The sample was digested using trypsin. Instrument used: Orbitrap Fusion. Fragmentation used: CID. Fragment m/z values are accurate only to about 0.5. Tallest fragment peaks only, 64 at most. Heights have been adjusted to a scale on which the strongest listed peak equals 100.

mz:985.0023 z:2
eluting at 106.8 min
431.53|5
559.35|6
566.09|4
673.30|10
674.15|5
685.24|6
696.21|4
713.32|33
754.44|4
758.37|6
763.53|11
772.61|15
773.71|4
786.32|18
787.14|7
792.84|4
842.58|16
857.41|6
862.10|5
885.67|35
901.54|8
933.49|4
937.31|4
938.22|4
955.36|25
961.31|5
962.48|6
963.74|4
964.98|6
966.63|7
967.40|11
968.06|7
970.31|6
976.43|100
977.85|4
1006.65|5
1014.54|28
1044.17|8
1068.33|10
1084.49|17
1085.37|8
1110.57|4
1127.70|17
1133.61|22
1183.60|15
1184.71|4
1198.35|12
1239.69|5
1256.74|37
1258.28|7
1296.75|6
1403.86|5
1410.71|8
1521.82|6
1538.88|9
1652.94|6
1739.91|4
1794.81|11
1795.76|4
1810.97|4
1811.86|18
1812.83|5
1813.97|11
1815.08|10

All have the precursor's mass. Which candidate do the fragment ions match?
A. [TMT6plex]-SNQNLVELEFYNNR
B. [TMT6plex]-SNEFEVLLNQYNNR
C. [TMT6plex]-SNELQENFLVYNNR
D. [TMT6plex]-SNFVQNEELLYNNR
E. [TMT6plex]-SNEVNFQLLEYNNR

Pick A, [TMT6plex]-SNQNLVELEFYNNR. Matched b and y ions: 20 for A, 7 for B, 9 for C, 8 for D and 7 for E.

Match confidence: almost certain, 99%
Fragment matches:
976.43  p-H2O(2+)
1256.74  b9
885.67  b6
713.32  y5
1014.54  b7
955.36  y7
786.32  b5
1127.70  b8
1084.49  y8
842.58  y6
1183.60  y9
1794.81  b13
673.30  b4
1538.88  y12
1085.37  y8 13C
1410.71  y11
787.14  b5 13C
758.37  a5
1521.82  y12-NH3
857.41  a6
559.35  b3
1296.75  y10
674.15  b4 13C
1403.86  b10
1239.69  b9-NH3
1110.57  b8-NH3
566.09  y4
937.31  y7-H2O
1795.76  b13 13C
1184.71  y9 13C
696.21  y5-NH3